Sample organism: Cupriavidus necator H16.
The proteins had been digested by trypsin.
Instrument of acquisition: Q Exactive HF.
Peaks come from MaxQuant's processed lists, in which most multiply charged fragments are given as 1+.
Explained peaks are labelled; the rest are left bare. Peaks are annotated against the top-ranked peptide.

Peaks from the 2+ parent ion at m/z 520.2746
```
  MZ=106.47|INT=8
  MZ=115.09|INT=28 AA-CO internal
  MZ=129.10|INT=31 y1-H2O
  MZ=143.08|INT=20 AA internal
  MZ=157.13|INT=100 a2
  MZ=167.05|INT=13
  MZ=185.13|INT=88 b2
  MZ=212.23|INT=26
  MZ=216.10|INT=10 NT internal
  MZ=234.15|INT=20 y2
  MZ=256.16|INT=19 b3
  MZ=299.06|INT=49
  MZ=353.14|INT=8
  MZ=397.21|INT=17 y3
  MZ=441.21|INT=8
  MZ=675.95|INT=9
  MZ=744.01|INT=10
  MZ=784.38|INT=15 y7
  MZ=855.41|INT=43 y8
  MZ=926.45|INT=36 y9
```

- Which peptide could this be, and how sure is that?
  IAAANTTYSK
Probability: 0.99
Competing matches: -